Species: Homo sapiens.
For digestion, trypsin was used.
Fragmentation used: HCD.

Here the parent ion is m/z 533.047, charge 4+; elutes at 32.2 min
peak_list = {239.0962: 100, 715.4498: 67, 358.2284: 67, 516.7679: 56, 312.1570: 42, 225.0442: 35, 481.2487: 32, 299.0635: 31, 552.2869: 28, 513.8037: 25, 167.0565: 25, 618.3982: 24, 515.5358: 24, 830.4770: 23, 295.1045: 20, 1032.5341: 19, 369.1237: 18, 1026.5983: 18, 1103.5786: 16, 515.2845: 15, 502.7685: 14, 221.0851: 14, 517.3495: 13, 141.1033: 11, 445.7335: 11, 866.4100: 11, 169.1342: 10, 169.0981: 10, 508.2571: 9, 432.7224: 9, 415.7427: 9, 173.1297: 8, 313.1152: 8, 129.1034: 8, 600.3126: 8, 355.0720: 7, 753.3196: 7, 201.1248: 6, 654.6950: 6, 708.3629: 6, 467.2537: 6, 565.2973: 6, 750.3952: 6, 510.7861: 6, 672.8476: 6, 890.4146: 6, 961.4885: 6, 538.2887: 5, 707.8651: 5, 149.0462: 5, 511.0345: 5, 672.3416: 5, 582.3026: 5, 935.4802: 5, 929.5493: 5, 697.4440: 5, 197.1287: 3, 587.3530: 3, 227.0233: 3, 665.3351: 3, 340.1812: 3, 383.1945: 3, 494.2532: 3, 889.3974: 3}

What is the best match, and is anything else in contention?
  APEQRPAPNAAPVDPTLRTK: 99%

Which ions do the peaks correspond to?
y1-H2O 129.1034, a2 141.1033, b2 169.0981, internal PV-CO 169.1342, internal PV 197.1287, internal PVD 312.1570, b6(2+) 340.1812, y6(2+) 358.2284, internal APVD 383.1945, y7(2+) 415.7427, b9(2+) 481.2487, b10-NH3(2+) 508.2571, y9(2+) 513.8037, y19(4+) 515.2845, y19(4+) iso1 515.5358, b10(2+) 516.7679, y4 517.3495, b11(2+) 552.2869, b5 582.3026, y5 618.3982, y6-H2O 697.4440, b14(2+) 707.8651, b14(2+) iso1 708.3629, y6 715.4498, b7 750.3952, y7 830.4770, y8 929.5493, b9 961.4885, y9 1026.5983, b10 1032.5341